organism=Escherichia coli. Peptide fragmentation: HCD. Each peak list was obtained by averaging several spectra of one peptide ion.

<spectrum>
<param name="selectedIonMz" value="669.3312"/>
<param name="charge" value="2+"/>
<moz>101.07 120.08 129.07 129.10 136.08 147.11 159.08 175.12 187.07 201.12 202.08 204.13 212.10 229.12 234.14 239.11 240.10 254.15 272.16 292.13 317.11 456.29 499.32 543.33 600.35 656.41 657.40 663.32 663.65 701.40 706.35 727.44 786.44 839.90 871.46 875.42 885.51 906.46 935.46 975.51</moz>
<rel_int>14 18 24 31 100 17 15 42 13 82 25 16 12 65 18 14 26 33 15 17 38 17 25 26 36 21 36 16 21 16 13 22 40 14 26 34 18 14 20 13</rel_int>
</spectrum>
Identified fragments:
y_1 +R: 175.12
y_5: 600.35
y_6 +T: 701.40
y_8 +SM(+15.99): 935.46
b_2 +AS: 159.08
b_3 +L: 272.16
y_8-CH4SO: 871.46
b_3-H2O: 254.15
Putative peptide: ASLMSM(+15.99)TPTLNR
Reliability: probable, 95%
Also possible: none
Modified residues: oxidation on M6 | Calculated monoisotopic mass: 1336.6479 Da | Intensity explained: 19% | Backbone bonds with an ion: 6 of 11 | Taxon: Escherichia coli | Order not shown by the fragments: A1-S2, S5-M6, P8-N11